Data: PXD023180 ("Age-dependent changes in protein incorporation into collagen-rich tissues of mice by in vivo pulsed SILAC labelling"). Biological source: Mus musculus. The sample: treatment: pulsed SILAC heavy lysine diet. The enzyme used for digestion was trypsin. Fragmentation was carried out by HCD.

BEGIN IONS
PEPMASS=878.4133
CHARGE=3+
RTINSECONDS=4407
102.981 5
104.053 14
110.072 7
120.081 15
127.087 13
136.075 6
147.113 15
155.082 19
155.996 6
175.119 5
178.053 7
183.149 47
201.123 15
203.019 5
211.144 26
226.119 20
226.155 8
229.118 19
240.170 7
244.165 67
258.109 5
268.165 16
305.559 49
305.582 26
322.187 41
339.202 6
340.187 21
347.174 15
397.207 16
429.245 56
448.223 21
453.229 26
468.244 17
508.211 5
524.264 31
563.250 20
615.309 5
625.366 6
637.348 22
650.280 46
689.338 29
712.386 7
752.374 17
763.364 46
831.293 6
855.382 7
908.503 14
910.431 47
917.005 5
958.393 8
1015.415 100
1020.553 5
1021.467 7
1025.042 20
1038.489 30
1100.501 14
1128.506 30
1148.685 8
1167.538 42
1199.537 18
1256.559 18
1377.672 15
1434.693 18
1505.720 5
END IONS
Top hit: AIHMALDCCGIAGPLEQFISDTCPK
Confidence in the match: 99%
Next best: none
Chemical formula: C113H181N29O35S4
Mass error: +0.9 ppm
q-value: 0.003
Observed mass: 2632.218 Da
Marked peaks: 1015.415 -> b10; 244.165 -> y2; 910.431 -> y8; 183.149 -> internal PL-CO; 763.364 -> y7; 650.280 -> y6; 1167.538 -> y10; 322.187 -> b3; 524.264 -> b5; 1038.489 -> y9; 1128.506 -> b11; 689.338 -> y12++; 453.229 -> b4; 211.144 -> internal PL; 637.348 -> b6; 340.187 -> internal PLE; 448.223 -> y4; 563.250 -> y5; 226.119 -> internal AGP; 229.118 -> internal LD; 155.082 -> internal GP; 1199.537 -> b12; 1434.693 -> y13; 1256.559 -> b13; 752.374 -> b7; 468.244 -> internal PLEQ; 397.207 -> internal GPLE; 268.165 -> internal GPL; 1377.672 -> y12; 347.174 -> y3; 120.081 -> immonium F; 147.113 -> y1; 201.123 -> internal IS; 104.053 -> immonium M; 1100.501 -> a11; 127.087 -> internal GP-CO; 226.155 -> y2-H2O; 958.393 -> b9; 1021.467 -> y9-NH3; 855.382 -> b8; 110.072 -> immonium H; 339.202 -> internal IAGP; 1505.720 -> y14; 508.211 -> b10++; 258.109 -> internal EQ; 615.309 -> internal PLEQF